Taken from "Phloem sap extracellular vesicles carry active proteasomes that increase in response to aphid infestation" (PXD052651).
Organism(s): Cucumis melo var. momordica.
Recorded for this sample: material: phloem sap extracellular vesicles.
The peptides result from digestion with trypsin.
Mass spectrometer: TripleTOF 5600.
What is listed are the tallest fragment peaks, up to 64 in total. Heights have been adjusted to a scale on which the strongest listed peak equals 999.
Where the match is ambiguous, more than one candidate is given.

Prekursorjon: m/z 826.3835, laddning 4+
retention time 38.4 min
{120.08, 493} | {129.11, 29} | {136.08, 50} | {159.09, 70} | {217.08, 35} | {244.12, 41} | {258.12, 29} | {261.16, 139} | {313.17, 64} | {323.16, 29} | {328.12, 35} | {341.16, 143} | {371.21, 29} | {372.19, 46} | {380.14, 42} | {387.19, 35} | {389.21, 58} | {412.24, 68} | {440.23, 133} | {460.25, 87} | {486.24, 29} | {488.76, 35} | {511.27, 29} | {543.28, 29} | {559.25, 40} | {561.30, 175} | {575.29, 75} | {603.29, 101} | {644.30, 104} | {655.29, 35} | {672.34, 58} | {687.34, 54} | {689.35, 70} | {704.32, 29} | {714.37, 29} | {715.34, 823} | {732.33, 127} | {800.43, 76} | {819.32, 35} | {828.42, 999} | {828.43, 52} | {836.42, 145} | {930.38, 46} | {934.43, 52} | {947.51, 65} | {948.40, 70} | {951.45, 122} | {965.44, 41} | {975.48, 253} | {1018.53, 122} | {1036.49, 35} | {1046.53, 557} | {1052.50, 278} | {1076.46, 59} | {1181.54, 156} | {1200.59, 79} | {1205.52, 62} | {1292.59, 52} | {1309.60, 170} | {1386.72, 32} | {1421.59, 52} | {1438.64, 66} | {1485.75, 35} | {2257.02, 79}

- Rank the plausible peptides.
  RDDVSAAIFAPGWVYESEQETDFQTAQNK
Confidence: 0.99

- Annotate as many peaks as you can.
    828.42 b8
  715.34 b7
  1046.53 b10
  120.08 imm. F
  1052.50 y9
  975.48 b9
  561.30 y5
  1309.60 y11
  1181.54 y10
  836.42 y7
  341.16 PGW internal
  261.16 y2
  440.23 PGWV internal
  732.33 PGWVYE internal
  951.45 y8
  1018.53 a10
  644.30 b6
  603.29 PGWVY internal
  460.25 y4
  2257.02 y19
  1200.59 b12
  689.35 y6
  159.09 imm. W
  1438.64 y12
  389.21 y3
  672.34 y6-NH3
  687.34 a7
  934.43 y8-NH3
  1292.59 y11-NH3
  372.19 y3-NH3
  217.08 ES internal
  655.29 y11++
  1485.75 b14
  543.28 y5-H2O
  486.24 b4

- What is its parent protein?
  mannosyl-glycoprotein endo-beta-N-acetylglucosaminidase (E5676_scaffold529G00270, A0A5A7SX49), residues 296 to 324.

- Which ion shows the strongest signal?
  m/z 828.42 is due to b8, that is, the first 8 residues (RDDVSAAI), charge 1+.

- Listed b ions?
  b4, b6, b7, b8, b9, b10, b12 and b14.

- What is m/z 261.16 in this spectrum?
  The m/z 261.16 peak is y2, meaning the last 2 residues (NK), charge 1+.